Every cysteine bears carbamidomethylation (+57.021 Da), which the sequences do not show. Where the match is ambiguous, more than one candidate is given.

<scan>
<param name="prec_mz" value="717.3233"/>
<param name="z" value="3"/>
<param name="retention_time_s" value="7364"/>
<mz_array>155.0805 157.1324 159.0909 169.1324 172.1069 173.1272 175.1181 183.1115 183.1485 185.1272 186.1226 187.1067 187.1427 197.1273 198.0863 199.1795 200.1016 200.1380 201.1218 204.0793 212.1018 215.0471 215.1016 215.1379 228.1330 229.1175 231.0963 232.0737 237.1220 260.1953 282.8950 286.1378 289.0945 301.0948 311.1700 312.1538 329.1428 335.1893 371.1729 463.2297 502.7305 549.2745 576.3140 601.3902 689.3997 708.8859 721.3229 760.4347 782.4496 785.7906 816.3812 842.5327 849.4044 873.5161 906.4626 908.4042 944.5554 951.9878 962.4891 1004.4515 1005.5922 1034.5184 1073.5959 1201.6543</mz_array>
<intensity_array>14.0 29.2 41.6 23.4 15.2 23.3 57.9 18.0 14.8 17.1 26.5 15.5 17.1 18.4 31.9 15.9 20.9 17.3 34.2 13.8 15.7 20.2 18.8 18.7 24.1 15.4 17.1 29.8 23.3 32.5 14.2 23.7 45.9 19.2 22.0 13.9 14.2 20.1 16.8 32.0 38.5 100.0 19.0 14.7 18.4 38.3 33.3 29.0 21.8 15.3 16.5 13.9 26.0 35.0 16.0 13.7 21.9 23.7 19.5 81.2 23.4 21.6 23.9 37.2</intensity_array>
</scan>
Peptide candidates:
1) QVVCPICASMPWGDPNYR: 0.90
Formula: C93H140N26O27S3
Mass error: -2.9 ppm
Bonds covered: 5 of 17
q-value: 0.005
Protein: E3 ubiquitin-protein ligase RNF114 (RNF114, A0A671WF75)
Organism: Sparus aurata
Observed mass: 2148.948 Da
Order taken from the database: Q1-V2, V3-M10, P11-W12, G13-D14, P15-Y17
What each peak is: 175.1181 is y1 +R | 549.2745 is y4 +PNY | 721.3229 is y6 +GD | 1004.4515 is y8 +PW | 502.7305 is y8++ | 228.1330 is b2 +QV | 200.1380 is a2 | 371.1729 is int CPI | 159.0909 is Imm-W

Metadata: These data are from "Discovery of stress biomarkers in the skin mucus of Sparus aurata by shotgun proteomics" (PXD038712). The sample under study is from Sparus aurata. Protein cleavage by trypsin. Measurements were performed with Q Exactive as the instrument.